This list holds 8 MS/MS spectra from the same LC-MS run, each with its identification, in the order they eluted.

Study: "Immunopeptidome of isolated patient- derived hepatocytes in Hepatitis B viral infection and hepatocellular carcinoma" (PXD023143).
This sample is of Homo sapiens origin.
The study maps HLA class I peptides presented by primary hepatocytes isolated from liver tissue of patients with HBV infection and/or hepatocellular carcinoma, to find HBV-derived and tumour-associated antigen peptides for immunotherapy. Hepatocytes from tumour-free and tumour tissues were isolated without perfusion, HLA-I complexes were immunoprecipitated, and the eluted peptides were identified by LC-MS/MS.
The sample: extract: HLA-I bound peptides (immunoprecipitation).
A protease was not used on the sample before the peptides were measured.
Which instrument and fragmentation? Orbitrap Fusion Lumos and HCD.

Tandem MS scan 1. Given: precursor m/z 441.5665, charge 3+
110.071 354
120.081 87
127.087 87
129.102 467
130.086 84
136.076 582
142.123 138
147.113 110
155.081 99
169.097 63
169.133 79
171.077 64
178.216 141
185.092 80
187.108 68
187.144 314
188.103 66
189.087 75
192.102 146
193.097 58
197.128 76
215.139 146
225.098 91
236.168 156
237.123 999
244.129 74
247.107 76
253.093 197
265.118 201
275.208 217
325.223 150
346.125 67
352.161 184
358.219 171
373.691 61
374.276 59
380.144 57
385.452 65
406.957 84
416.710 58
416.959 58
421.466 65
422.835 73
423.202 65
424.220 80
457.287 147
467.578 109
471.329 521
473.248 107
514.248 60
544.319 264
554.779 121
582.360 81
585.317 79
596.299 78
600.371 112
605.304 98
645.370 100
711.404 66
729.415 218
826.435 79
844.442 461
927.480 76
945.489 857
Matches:
* ITYTDEEPVKK, 99%
Mass error: +0.8 ppm
From protein: Heterogeneous nuclear ribonucleoprotein D-like (HNRNPDL, O14979)
Stretches of unproven order: none
Fragment annotation: 129.10 y1-18; 130.09 y1-17; 136.08 imm. Y; 147.11 y1; 187.14 a2; 197.13 b2-18; 215.14 b2; 236.17 y4^2; 237.12 int TY-28; 247.11 int TY-18; 265.12 int TY; 275.21 y2; 325.22 int PVK; 346.13 int TDE; 374.28 y3; 380.14 int YTD; 471.33 y4; 473.25 y8^2; 554.78 y9^2; 582.36 y5-18; 596.30 y10-18^2; 600.37 y5; 605.30 y10^2; 711.40 y6-18; 729.42 y6; 826.44 y7-18; 844.44 y7; 927.48 y8-18; 945.49 y8

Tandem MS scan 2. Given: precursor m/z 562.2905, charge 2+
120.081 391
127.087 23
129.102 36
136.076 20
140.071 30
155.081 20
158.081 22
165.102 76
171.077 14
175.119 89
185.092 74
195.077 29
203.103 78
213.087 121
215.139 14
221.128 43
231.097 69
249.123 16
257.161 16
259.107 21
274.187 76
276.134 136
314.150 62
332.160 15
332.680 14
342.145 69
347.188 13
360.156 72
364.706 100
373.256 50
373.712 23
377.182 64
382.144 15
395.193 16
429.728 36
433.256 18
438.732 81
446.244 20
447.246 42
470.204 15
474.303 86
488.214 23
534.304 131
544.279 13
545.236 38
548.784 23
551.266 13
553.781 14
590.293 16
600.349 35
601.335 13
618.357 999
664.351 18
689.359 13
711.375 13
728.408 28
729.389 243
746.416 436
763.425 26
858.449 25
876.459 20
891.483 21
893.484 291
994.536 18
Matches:
* ETFQGSTVVR, 99%
Mass error: -0.4 ppm
From protein: ATP-binding cassette sub-family C member 6 (ABCC6, O95255)
Stretches of unproven order: G5-S6
Fragment annotation: 120.08 imm. F; 175.12 y1; 203.10 a2; 213.09 b2-18; 221.13 int TF-28; 231.10 b2; 249.12 int TF; 257.16 y2-17; 274.19 y2; 276.13 int FQ; 360.16 b3-18; 364.71 y7-18^2; 373.26 y3; 373.71 y7^2; 377.18 int TFQ; 438.73 y8-17^2; 447.25 y8^2; 474.30 y4; 488.21 b4-18; 545.24 b5-18; 553.78 prec-17^2; 600.35 y6-18; 601.34 y6-17; 618.36 y6; 728.41 y7-18; 729.39 y7-17; 746.42 y7; 876.46 y8-17; 893.48 y8; 994.54 y9
Further peaks fit a co-eluting peptide: QRHEIVQTL [z=2] - 551.27 b4; 664.35 b5; 763.43 b6; 891.48 b7

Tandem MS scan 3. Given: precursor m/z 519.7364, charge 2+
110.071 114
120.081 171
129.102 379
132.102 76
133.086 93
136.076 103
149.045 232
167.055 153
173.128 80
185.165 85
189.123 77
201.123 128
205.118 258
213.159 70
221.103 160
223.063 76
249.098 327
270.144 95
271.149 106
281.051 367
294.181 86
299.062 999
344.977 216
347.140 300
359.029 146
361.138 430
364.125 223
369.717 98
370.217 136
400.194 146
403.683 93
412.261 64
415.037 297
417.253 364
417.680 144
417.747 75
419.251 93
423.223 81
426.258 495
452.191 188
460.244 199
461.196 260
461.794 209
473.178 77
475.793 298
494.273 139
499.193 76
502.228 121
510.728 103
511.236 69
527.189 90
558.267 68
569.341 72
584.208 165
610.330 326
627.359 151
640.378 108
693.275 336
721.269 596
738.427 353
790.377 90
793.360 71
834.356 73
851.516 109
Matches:
* [Gln->pyro-Glu]-QHDYGHLSV, 99%
Mass error: +1.5 ppm
From protein: Acyl-CoA 6-desaturase (FADS2, O95864)
Stretches of unproven order: Q1-H2
Fragment annotation: 110.07 imm. H; 136.08 imm. Y; 205.12 y2; 221.10 a2; 249.10 b2; 361.14 b6^2; 364.13 b3; 417.68 b7^2; 452.19 b8-18^2; 461.20 b8^2; 473.18 int HDYG; 494.27 y5-18; 499.19 a4; 510.73 prec-18^2; 527.19 b4; 584.21 b5; 693.28 a6; 721.27 b6; 790.38 y7; 834.36 b7

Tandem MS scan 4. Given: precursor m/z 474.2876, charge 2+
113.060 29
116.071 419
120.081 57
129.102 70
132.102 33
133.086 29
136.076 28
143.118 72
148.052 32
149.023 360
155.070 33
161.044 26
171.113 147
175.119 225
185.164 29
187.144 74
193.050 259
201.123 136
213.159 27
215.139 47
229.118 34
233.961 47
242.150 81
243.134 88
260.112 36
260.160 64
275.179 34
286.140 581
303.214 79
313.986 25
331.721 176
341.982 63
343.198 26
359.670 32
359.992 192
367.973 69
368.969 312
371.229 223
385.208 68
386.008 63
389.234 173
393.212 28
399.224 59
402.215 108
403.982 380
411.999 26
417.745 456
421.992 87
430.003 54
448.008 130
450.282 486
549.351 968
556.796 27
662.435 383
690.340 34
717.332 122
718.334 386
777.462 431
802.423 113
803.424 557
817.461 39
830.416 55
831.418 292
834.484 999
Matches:
* LGDIVFKR, 99%
Mass error: +0.7 ppm
From protein: Fatty acid-binding protein, liver (FABP1, P07148)
Stretches of unproven order: none
Fragment annotation: 120.08 imm. F; 143.12 a2; 171.11 b2; 175.12 y1; 185.16 int IV-28; 201.12 int DI-28; 213.16 int IV; 229.12 int DI; 275.18 y4^2; 286.14 b3; 303.21 y2; 331.72 y5^2; 371.23 a4; 385.21 int GDIV; 389.23 y6^2; 399.22 b4; 417.75 y7^2; 450.28 y3; 549.35 y4; 662.44 y5; 777.46 y6; 817.46 y7-17; 834.48 y7

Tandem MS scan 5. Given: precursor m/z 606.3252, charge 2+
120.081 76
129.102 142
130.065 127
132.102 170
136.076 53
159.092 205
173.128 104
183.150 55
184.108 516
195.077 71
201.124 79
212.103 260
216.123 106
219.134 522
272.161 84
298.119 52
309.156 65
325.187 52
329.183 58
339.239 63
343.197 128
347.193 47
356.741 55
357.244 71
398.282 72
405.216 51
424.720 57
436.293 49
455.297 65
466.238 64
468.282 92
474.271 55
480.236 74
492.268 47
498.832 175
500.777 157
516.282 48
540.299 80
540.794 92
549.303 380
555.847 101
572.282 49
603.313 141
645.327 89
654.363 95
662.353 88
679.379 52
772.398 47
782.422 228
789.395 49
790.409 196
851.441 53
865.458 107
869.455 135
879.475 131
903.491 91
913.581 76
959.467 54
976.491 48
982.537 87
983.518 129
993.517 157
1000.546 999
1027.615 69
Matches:
* NPPLKEWQSL, 99%
Mass error: +1.0 ppm
From protein: Peroxisomal bifunctional enzyme (EHHADH, Q08426)
Stretches of unproven order: K5-E6
Fragment annotation: 132.10 y1; 159.09 imm. W; 184.11 a2; 195.08 b2-17; 201.12 y2-18; 212.10 b2; 219.13 y2; 309.16 b3; 329.18 y3-18; 339.24 int PLK; 347.19 y3; 405.22 b4-17; 424.72 b7-17^2; 436.29 int PPLK; 468.28 int PLKE; 492.27 y8-17^2; 500.78 y8^2; 540.30 y9-18^2; 540.79 y9-17^2; 549.30 y9^2; 572.28 int KEWQ; 654.36 int PLKEW; 662.35 b6-17; 679.38 b6; 772.40 y6-18; 782.42 int PLKEWQ; 790.41 y6; 865.46 b7; 903.49 y7; 976.49 b8-17; 982.54 y8-18; 983.52 y8-17; 993.52 b8; 1000.55 y8

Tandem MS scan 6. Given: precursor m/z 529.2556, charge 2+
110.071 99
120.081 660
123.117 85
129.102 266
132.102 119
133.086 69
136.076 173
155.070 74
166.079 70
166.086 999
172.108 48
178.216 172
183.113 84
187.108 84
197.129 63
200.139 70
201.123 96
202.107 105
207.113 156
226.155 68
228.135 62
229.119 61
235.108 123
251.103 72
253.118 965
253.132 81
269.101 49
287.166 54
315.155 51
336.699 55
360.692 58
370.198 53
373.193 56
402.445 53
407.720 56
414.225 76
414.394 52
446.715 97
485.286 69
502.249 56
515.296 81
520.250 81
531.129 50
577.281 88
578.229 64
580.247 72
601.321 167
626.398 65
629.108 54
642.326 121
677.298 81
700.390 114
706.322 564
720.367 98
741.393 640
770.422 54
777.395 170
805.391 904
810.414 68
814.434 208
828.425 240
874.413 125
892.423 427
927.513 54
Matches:
* KPM[Oxidation]GFEVSF, 99%
Mass error: +1.5 ppm
From protein: Zinc finger protein 292 (ZNF292, O60281)
Stretches of unproven order: K1-P2, G4-F5
Fragment annotation: 120.08 imm. F; 166.09 y1; 187.11 int VS; 201.12 int EV-28; 226.16 b2; 229.12 int EV; 235.11 y2-18; 253.12 y2; 373.19 b3; 446.72 b8^2; 520.25 prec-18^2; 577.28 b5; 578.23 int PM[Oxidation]GFE; 642.33 b6-64; 677.30 int PM[Oxidation]GFEV; 706.32 b6; 741.39 b7-64; 777.40 a7; 805.39 b7; 828.43 b8-64; 874.41 b8-18; 892.42 b8

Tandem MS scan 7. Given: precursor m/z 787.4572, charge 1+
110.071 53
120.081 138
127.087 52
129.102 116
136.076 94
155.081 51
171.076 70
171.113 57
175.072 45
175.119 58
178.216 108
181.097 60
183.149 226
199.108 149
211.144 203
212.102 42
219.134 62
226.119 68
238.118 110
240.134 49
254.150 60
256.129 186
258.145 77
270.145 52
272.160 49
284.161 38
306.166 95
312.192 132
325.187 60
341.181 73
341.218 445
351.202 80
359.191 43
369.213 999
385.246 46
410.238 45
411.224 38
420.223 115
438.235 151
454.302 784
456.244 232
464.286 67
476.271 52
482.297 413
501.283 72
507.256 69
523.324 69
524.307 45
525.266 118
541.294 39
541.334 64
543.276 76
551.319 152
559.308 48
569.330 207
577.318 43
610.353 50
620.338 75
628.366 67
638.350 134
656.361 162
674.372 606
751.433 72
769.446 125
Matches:
* LPTGLSSL, 98%
Mass error: +1.5 ppm
From protein: MIF4G domain-containing protein (MIF4GD, A9UHW6)
Stretches of unproven order: none
Fragment annotation: 171.11 int GL; 175.07 int SS; 181.10 int PT-18; 183.15 a2; 199.11 int PT; 211.14 b2; 219.13 y2; 238.12 int PTG-18; 240.13 int GLS-18; 254.15 int TGL-18; 256.13 int PTG; 258.15 int GLS; 272.16 int TGL; 306.17 y3; 312.19 b3; 341.22 a4; 351.20 b4-18; 359.19 int TGLS; 369.21 b4; 454.30 a5; 456.24 int PTGLS; 464.29 b5-18; 476.27 y5; 482.30 b5; 541.33 a6; 543.28 int PTGLSS; 551.32 b6-18; 559.31 y6-18; 569.33 b6; 577.32 y6; 628.37 a7; 638.35 b7-18; 656.36 b7; 674.37 y7; 769.45 prec-18

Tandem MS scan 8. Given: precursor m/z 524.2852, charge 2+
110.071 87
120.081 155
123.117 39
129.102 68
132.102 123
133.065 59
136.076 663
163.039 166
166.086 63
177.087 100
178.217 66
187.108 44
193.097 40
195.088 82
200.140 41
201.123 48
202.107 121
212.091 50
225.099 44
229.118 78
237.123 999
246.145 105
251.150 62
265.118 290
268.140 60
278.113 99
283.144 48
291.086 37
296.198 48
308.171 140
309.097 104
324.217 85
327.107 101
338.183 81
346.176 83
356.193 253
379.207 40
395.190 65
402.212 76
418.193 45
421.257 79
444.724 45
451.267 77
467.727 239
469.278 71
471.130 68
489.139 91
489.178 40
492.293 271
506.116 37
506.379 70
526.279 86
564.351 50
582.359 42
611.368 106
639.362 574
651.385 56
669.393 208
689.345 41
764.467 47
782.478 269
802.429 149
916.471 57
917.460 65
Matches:
* GHILAFYNL, 99%
Mass error: +0.9 ppm
From protein: Protein sel-1 homolog 1 (SEL1L, Q9UBV2)
Stretches of unproven order: G1-H2
Fragment annotation: 110.07 imm. H; 120.08 imm. F; 132.10 y1; 136.08 imm. Y; 195.09 b2; 229.12 y2-17; 246.15 y2; 308.17 b3; 421.26 b4; 492.29 b5; 611.37 a6; 639.36 b6; 802.43 b7; 916.47 b8